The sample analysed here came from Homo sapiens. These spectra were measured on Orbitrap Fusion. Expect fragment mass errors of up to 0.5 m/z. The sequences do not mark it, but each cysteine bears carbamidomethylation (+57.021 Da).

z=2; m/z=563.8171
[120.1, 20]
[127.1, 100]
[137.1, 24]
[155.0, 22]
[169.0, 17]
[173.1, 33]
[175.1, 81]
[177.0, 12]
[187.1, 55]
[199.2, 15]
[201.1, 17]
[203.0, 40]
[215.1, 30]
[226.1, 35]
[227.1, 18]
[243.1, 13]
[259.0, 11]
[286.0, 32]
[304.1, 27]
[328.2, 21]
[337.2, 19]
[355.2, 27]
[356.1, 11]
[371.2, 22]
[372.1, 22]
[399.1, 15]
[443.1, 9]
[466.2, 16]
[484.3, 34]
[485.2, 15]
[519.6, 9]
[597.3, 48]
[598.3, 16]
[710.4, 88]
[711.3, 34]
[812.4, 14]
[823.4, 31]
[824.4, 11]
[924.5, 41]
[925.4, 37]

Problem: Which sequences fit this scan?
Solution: {"AMTILLEEAK[Label:13C(6)15N(2)]": "99%"}

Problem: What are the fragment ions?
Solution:
mz,ion
137.1,y1-H2O+
155.0,y1+
175.1,a2+
203.0,b2+
226.1,y2+
286.0,b3-H2O+
304.1,b3+
337.2,y3-H2O+
355.2,y3+
399.1,b4-H2O+
466.2,y4-H2O+
484.3,y4+
597.3,y5+
598.3,y5+ M+1
710.4,y6+
711.3,y6+ M+1
823.4,y7+
824.4,y7+ M+1
924.5,y8+